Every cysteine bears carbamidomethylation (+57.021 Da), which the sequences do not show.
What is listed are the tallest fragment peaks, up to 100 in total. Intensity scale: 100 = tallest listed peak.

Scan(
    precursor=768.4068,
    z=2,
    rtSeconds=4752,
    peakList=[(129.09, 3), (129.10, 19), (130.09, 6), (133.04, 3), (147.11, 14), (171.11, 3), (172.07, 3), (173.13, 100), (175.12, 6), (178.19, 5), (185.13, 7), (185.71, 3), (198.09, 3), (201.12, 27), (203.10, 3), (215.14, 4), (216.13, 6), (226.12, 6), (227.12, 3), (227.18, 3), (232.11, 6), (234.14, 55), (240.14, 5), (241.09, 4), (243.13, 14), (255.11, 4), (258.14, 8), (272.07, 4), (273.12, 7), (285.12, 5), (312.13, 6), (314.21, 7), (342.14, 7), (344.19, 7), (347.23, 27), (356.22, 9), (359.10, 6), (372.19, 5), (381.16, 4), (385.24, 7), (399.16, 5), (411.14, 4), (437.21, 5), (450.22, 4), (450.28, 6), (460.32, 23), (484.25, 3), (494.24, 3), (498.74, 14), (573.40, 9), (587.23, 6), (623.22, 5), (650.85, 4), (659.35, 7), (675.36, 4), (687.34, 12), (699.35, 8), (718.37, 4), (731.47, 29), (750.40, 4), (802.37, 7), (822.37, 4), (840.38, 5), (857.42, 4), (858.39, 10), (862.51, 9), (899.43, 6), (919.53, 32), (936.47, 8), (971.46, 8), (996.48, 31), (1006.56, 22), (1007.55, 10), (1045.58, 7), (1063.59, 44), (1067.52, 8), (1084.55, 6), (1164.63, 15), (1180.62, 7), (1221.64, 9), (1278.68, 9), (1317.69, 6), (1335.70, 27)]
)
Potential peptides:
* SLGGGTGSGMGTLLISK (low)
* SLGGGTGSGMGTLLLSK (low)
The sequence fits with Ile and with Leu.
What each peak is for the first candidate: 173.13 -> a2, 234.14 -> y2, 1063.59 -> y11, 919.53 -> y9, 731.47 -> y7, 347.23 -> y3, 201.12 -> b2, 1335.70 -> y15, 460.32 -> y4, 1006.56 -> y10, 129.10 -> y1-H2O, 1164.63 -> y12, 147.11 -> y1, 573.40 -> y5, 1221.64 -> y13, 862.51 -> y8, 1278.68 -> y14, 258.14 -> b3, 273.12 -> internal GGGT, 314.21 -> internal LIS, 385.24 -> internal GTLL, 1045.58 -> y11-H2O, 659.35 -> y15-H2O++, 344.19 -> a5, 1317.69 -> y15-H2O, 130.09 -> y1-NH3, 216.13 -> y2-H2O, 240.14 -> b3-H2O, 372.19 -> b5, 215.14 -> internal TL, 227.18 -> internal LL, 171.11 -> internal LG, 172.07 -> internal GGG

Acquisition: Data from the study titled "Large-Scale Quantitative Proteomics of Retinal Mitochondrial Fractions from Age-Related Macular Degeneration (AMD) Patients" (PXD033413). The specimen is from Homo sapiens. Conditions of this sample: material: retinal pigment epithelium, organelle-enriched fraction; clinical group: no AMD (Minnesota Grading System stage 1). Enzyme: trypsin. Instrument = Orbitrap Fusion Lumos.